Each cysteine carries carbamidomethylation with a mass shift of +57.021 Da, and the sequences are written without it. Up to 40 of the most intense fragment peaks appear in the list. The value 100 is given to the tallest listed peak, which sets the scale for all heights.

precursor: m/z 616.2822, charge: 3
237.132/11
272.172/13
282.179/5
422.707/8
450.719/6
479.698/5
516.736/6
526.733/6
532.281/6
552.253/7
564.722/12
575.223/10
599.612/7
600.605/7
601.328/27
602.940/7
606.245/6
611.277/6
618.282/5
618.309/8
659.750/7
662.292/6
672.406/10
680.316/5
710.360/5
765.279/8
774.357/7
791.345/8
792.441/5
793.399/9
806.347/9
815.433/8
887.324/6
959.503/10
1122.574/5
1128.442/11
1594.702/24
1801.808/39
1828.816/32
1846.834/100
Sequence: HVGSNGAGLSVDVDTIPR and an iron(III) ion in place of three protons (+52.911 Da), position not fixed by the fragments (prob. 40%)
Marked peaks:
272.172: y2
601.328: y5
237.132: b2
552.253: b6
680.316: b8
793.399: b9
662.292: b8-H2O
1846.834: precursor

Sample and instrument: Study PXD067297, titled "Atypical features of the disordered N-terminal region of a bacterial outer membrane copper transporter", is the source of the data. Species sampled: Caulobacter vibrioides NA1000. Sample details: strain: NA1000; medium: PYE. The peptides come from proteins digested with trypsin. Measured on timsTOF Pro.